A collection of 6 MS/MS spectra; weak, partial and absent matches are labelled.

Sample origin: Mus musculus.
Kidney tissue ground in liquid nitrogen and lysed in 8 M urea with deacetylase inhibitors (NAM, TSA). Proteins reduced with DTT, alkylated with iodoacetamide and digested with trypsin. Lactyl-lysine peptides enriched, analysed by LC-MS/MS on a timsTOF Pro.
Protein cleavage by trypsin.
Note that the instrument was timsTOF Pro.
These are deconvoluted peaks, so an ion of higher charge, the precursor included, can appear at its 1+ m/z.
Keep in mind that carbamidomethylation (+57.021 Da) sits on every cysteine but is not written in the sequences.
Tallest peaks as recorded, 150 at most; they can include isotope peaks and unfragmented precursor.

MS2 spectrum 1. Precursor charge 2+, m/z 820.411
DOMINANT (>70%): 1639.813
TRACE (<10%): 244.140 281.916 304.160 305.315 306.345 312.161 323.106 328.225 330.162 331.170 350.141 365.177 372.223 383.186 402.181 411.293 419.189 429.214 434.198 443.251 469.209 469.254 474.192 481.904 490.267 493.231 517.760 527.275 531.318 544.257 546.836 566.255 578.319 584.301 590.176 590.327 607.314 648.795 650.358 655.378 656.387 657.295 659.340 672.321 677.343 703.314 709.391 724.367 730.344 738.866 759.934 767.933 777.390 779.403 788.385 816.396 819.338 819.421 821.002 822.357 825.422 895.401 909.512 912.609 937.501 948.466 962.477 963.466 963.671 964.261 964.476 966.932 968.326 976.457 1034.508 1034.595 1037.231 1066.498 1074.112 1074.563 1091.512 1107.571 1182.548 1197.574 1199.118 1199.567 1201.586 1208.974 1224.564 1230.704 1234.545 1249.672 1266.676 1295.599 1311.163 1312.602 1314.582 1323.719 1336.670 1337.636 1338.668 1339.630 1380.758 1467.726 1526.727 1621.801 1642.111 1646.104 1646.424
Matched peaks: [(304.160, "y2"), (419.189, "y3"), (566.255, "y4"), (703.314, "y5"), (816.396, "y6"), (963.466, "y7"), (1034.508, "y8"), (517.760, "y8++"), (1197.574, "y9"), (1312.602, "y10"), (1526.727, "y11"), (328.225, "b2"), (443.251, "b3"), (677.343, "b5"), (937.501, "b7"), (469.254, "b7++"), (1074.563, "b8"), (1336.670, "b10"), (659.340, "b5-H2O"), (909.512, "a7"), (1639.813, "p"), (493.231, "internal K(hib)DY")]
Rank 1: LK(hib)DYAFIHFDER (90%)
Elemental formula: C77H110N18O22 | Share of listed intensity explained: 85% | Taxon: Mus musculus | Measured neutral mass: 1638.807 Da

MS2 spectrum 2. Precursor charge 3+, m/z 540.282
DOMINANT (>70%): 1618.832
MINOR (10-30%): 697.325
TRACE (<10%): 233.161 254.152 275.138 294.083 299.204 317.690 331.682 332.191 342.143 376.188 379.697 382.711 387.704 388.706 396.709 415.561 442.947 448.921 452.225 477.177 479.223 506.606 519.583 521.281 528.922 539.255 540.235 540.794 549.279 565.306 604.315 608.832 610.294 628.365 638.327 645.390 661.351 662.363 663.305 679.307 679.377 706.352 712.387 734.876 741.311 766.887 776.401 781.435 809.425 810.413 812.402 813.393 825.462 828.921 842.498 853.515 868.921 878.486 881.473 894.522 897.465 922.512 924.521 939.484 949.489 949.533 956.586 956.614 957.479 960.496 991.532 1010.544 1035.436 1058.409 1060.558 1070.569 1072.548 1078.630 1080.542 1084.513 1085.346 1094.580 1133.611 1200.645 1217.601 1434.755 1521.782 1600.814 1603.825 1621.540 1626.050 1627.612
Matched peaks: [(376.188, "y3"), (610.294, "y5"), (697.325, "y6"), (810.413, "y7"), (957.479, "y8"), (1070.569, "y9"), (604.315, "y10++"), (1434.755, "y12"), (1521.782, "y13"), (549.279, "b5"), (275.138, "b5++"), (662.363, "b6"), (331.682, "b6++"), (809.425, "b7"), (922.512, "b8"), (679.307, "y6-H2O"), (396.709, "b7-NH3++"), (991.532, "b9-H2O"), (521.281, "a5"), (781.435, "a7"), (894.522, "a8"), (1618.832, "p"), (452.225, "internal SNLH")]
Rank 1: PSNLHLFISAYNSR (99%)
Elemental formula: C73H111N21O21 | Share of listed intensity explained: 82% | Taxon: Mus musculus | Measured neutral mass: 1617.824 Da | Termini: one end was not made by the enzyme

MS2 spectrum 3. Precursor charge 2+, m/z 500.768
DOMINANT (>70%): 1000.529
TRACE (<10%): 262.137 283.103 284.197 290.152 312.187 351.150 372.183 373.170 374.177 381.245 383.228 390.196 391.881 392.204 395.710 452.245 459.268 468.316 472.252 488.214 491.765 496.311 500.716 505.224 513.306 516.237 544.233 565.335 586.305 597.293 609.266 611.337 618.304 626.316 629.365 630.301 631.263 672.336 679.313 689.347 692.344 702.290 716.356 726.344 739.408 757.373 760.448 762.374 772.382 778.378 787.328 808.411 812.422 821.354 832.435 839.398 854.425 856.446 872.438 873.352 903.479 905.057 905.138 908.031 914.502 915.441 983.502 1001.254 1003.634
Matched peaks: [(262.137, "y2"), (390.196, "y3"), (505.224, "y4"), (618.304, "y5"), (689.347, "y6"), (903.479, "y7"), (452.245, "y7++"), (312.187, "b2"), (383.228, "b3"), (496.311, "b4"), (611.337, "b5"), (739.408, "b6"), (854.425, "b7"), (372.183, "y3-H2O"), (373.170, "y3-NH3"), (284.197, "a2"), (468.316, "a4"), (491.765, "p-H2O++"), (1000.529, "p")]
Rank 1: PK(hib)AIDQDK (90%)
Elemental formula: C43H73N11O16 | Share of listed intensity explained: 89% | Taxon: Mus musculus | Measured neutral mass: 999.521 Da

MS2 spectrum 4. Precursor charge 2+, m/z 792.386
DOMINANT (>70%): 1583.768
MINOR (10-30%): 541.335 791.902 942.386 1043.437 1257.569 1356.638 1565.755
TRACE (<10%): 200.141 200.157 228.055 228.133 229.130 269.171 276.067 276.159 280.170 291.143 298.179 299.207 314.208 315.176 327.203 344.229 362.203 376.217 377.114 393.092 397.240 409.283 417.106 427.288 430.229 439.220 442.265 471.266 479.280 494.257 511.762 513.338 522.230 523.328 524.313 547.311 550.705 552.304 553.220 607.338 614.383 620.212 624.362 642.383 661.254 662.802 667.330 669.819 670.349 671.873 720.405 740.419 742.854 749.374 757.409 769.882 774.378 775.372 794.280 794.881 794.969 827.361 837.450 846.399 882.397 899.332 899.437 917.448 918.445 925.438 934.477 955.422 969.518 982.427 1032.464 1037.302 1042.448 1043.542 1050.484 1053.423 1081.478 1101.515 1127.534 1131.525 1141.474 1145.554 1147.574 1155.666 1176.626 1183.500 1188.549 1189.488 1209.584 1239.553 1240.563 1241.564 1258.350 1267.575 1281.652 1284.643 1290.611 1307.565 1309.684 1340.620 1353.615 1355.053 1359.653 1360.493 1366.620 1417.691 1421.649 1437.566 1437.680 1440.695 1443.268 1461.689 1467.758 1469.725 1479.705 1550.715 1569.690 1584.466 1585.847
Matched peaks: [(827.361, "y7"), (942.386, "y8"), (1043.437, "y9"), (522.230, "y9++"), (1356.638, "y11"), (1469.725, "y12"), (228.133, "b2"), (442.265, "b3"), (541.335, "b4"), (642.383, "b5"), (757.409, "b6"), (494.257, "b8++"), (1290.611, "b11"), (1437.680, "b12"), (669.819, "y11-H2O++"), (523.328, "b4-H2O"), (524.313, "b4-NH3"), (624.362, "b5-H2O"), (200.141, "a2"), (513.338, "a4"), (614.383, "a5"), (1583.768, "p"), (427.288, "internal LK(hib)V")]
Rank 1: NLK(hib)VTDETTDSFK (25%); or NLVK(hib)TDETTDSFK (15%); or anything else (60%)
Measured neutral mass: 1582.757 Da

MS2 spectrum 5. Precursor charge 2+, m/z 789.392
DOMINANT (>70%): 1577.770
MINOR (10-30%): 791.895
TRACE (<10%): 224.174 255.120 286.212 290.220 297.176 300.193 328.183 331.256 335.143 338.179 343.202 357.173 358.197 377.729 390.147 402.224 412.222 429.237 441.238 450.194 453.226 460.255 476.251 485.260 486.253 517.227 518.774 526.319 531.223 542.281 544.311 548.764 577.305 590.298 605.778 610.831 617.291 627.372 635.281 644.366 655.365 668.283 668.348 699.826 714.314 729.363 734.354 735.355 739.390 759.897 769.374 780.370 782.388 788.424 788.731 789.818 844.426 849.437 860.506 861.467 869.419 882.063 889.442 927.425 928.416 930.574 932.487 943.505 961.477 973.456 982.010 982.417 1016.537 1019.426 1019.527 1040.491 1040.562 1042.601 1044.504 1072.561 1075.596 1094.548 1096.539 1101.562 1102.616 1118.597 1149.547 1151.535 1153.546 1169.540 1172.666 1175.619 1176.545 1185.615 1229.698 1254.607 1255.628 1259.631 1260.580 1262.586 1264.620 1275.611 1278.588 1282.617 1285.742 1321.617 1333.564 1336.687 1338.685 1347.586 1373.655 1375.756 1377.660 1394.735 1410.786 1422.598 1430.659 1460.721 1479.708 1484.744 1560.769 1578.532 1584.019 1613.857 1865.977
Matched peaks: [(635.281, "y5"), (734.354, "y6"), (961.477, "y8"), (1149.547, "y10"), (1278.588, "y11"), (300.193, "b2"), (429.237, "b3"), (486.253, "b4"), (617.291, "b5"), (844.426, "b7"), (943.505, "b8"), (1260.580, "y11-H2O"), (714.314, "b6-NH3"), (357.173, "b6-H2O++"), (1577.770, "p")]
Rank 1: VK(lac)EGMNIVEAMER (70%); or anything else (30%)
Measured neutral mass: 1576.769 Da

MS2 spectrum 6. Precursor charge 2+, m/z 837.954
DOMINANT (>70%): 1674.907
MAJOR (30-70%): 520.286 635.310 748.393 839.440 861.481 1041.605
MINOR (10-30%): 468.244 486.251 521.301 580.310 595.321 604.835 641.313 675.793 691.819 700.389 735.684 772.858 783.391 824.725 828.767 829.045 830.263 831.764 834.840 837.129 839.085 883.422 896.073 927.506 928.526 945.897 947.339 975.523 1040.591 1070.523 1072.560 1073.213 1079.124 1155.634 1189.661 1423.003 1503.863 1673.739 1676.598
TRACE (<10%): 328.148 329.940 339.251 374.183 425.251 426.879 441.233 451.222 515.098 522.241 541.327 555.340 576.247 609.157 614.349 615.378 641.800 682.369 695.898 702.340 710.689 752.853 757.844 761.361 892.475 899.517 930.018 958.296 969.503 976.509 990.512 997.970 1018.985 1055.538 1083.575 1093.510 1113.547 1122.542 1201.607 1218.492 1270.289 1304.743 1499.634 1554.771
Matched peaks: [(520.286, "y4"), (635.310, "y5"), (748.393, "y6"), (861.481, "y7"), (975.523, "y8"), (1189.661, "y9"), (595.321, "y9++"), (486.251, "b5"), (700.389, "b6"), (927.506, "b8"), (1040.591, "b9"), (1155.634, "b10"), (468.244, "b5-H2O"), (682.369, "b6-H2O"), (899.517, "a8"), (1674.907, "p")]
Rank 1: GDISLK(hib)NIIDPTFR (40%); or anything else (60%)
Measured neutral mass: 1673.893 Da